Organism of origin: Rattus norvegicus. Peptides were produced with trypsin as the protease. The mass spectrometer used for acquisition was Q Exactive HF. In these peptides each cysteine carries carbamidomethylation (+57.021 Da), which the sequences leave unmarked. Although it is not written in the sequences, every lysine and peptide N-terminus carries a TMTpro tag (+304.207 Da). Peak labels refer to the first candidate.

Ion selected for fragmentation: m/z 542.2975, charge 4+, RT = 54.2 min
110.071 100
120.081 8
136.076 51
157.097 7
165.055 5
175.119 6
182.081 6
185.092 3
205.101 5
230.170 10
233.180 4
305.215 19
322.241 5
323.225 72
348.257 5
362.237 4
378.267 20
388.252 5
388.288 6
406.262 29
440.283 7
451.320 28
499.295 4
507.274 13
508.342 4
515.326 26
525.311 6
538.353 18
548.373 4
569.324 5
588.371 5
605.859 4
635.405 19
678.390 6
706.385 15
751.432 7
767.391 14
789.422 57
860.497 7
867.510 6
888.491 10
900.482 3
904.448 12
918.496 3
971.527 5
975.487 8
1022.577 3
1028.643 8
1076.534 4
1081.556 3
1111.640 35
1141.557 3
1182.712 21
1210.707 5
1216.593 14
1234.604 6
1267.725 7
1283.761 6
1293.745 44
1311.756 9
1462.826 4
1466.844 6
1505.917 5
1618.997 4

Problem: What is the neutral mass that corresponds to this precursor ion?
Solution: Using (m/z − 1.00728) × 4, the mass is 2165.161 Da.

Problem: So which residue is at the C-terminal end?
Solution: K (lysine).

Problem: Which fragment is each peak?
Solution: y1 +K = 451.320; y2 +S = 538.353; y3 +P = 635.405; b2 +SD = 507.274; b4 +PY = 767.391; b5 +H = 904.448; b6 +A = 975.487; b7 +T = 1076.534; b9 +TG = 1234.604; b9-H2O = 1216.593; Imm-H = 110.071; Imm-Y = 136.076; intact tag = 305.215

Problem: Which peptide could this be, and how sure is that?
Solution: SDPYHATTGPLSPSK
Posterior probability: 0.99

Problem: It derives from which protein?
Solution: Gap junction alpha-1 protein (Gja1, P08050), residues 244 to 258.